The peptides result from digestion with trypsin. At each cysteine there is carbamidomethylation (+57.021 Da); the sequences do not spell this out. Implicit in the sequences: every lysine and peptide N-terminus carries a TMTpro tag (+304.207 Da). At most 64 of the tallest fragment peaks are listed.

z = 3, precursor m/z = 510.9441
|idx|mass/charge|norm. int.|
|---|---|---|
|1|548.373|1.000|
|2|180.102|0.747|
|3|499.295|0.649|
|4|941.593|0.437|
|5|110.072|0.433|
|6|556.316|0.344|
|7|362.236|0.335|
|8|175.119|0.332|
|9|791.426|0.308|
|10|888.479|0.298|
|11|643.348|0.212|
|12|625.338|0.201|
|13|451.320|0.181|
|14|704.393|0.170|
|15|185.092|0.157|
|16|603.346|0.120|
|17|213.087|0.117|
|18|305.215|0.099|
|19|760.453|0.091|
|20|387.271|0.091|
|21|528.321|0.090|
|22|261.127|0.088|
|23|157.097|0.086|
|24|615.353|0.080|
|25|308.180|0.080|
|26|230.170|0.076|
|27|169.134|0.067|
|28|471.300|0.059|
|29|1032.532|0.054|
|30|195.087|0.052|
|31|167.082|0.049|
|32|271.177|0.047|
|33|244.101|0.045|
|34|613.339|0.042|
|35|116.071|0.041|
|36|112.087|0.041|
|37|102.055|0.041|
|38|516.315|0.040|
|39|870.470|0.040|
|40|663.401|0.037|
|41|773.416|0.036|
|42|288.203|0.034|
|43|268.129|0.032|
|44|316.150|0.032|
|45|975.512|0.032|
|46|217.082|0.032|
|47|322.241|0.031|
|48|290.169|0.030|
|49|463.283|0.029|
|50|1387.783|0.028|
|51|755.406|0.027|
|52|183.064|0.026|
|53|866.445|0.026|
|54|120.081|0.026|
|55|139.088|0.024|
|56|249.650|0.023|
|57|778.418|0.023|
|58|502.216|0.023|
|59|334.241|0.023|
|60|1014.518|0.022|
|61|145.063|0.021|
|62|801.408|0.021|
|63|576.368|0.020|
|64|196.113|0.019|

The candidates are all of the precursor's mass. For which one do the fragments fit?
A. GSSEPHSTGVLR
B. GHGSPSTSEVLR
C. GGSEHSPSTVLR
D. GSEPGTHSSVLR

B, which is GHGSPSTSEVLR. b and y ions that find a matching peak: 4 for A, 14 for B, 4 for C and 4 for D.

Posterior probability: 0.99
Labelled peaks:
E immonium: 102.055
H immonium: 110.072
R-NH3 immonium: 112.087
internal GS: 145.063
internal SP-CO: 157.097
internal SP-H2O: 167.082
y1: 175.119
internal SP: 185.092
internal HG: 195.087
internal SE: 217.082
y2-NH3: 271.177
y2: 288.203
intact tag: 305.215
internal SEV: 316.150
a1: 334.241
b1: 362.236
y3: 387.271
a2: 471.300
b2: 499.295
internal PSTSE: 502.216
y4: 516.315
a3: 528.321
b3: 556.316
y5: 603.346
a4: 615.353
b4-H2O: 625.338
b4: 643.348
y6: 704.393
y7-H2O: 773.416
y7: 791.426
y8-H2O: 870.470
y8: 888.479
y9: 975.512
y10-H2O: 1014.518
y10: 1032.532